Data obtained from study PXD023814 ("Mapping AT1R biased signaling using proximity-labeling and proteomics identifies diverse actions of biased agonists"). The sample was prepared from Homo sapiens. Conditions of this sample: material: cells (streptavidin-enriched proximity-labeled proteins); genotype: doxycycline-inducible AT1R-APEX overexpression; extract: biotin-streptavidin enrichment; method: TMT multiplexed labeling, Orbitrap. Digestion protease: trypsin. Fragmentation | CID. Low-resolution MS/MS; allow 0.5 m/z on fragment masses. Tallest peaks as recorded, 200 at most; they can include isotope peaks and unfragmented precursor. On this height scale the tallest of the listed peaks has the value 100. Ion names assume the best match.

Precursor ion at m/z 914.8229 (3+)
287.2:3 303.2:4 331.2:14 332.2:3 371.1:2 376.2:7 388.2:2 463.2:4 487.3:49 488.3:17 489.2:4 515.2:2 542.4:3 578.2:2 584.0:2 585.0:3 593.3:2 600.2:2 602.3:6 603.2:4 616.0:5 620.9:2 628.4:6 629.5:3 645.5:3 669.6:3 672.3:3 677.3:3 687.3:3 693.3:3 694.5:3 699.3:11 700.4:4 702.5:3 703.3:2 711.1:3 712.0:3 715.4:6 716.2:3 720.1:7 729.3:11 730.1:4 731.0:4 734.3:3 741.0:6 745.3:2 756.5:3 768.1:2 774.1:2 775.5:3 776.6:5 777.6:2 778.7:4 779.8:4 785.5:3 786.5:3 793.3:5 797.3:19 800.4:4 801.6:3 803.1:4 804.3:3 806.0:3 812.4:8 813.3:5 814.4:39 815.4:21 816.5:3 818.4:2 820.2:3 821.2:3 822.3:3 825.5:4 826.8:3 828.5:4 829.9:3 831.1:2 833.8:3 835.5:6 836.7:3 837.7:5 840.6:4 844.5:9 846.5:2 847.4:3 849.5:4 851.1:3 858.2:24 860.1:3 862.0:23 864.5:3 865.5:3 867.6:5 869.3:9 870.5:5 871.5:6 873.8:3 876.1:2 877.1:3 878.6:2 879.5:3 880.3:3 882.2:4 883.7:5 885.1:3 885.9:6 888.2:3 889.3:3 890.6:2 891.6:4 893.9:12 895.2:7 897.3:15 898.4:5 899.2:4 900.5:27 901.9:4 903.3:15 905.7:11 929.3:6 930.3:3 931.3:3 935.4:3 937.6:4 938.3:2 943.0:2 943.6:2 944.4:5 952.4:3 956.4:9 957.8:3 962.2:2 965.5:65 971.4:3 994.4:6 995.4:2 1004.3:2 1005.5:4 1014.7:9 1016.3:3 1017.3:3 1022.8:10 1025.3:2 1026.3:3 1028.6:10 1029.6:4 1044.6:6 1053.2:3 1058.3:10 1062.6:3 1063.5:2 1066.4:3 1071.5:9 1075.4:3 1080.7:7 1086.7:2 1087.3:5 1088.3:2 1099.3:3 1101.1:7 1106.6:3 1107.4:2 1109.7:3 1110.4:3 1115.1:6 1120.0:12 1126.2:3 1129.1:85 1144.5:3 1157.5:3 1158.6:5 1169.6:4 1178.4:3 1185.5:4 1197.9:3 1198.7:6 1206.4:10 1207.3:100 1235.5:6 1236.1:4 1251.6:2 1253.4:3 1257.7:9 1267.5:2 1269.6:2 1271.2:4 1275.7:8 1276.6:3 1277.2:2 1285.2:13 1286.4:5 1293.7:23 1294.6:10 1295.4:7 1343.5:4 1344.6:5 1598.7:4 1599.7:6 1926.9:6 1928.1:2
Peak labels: 965.5 b16++; 487.3 y4; 814.4 y7; 815.4 y7 13C; 488.3 y4 13C; 331.2 b1; 1285.2 b22++; 1120.0 b19-H2O++ or b19-NH3++; 699.3 b5; 729.3 b12++; 1028.6 y9; 1206.4 y22++; 1058.3 y19++; 1022.8 y18++; 1071.5 b18++; 1014.7 b17++; 956.4 b16-H2O++ or b16-NH3++; 812.4 b6; 602.3 y5; 628.4 b4; 715.4 y6; 813.3 b6 13C; 700.4 b5 13C; 303.2 a1; 1029.6 y9 13C; 629.5 b4 13C; 716.2 y6 13C; 388.2 y3; 515.2 b3
Peptide call: (tmt)-TPSLALTPPQAEQEVDVLDVNVR + a sodium ion in place of a proton (+21.982 Da) (site open) (confidence 0.90)
Source protein: Neurogenic locus notch homolog protein 2 (NOTCH2, Q04721)
Location: 1802-1824
Protein's organism: Homo sapiens
Neutral mass: 2741.447 Da